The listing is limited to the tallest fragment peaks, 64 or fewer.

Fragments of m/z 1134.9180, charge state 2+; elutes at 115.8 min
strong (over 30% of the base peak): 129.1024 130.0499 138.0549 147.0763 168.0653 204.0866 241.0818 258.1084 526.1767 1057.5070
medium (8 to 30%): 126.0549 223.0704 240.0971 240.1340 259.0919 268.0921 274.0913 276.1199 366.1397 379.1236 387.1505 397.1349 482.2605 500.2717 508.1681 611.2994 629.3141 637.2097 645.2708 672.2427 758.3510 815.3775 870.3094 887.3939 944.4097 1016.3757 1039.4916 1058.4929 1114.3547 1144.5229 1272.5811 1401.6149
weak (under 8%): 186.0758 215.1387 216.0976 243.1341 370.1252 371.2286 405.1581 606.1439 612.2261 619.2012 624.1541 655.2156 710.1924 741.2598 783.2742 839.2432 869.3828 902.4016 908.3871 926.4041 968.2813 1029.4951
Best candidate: LEKEEEEGISQES[+79.9663]S[+79.9663]EEEQ
Confidence: 98%
Error: -1.3 ppm
Backbone bonds with an ion: 14 of 17
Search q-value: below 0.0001
Protein match: High mobility group protein HMG-I/HMG-Y (HMGA1, P17096)
Location: 90-107
Precursor neutral mass: 2267.821 Da
What each peak is: 130.0499 y1-NH3, 147.0763 y1, 215.1387 a2, 216.0976 SQ internal, 243.1341 b2, 258.1084 y2-H2O, 259.0919 y2-NH3, 276.1199 y2, 371.2286 b3, 387.1505 y3-H2O, 405.1581 y3, 482.2605 b4-H2O, 500.2717 b4, 611.2994 b5-H2O, 629.3141 b5, 758.3510 b6, 869.3828 b7-H2O, 887.3939 b7, 926.4041 b8-H2O, 944.4097 b8, 1039.4916 b9-H2O, 1057.5070 b9, 1114.3547 y9-H3PO4, 1144.5229 b10, 1272.5811 b11, 1401.6149 b12

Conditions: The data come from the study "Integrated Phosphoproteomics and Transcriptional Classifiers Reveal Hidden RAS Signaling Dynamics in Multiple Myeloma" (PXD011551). Species of origin: Homo sapiens. Experimental condition: health: multiple myeloma; strain: AMO-1; extract: phosphopeptide enrichment (Fe3+-IMAC). Proteolytic enzyme: trypsin. Instrument used: Q Exactive Plus. Fragmentation used: HCD.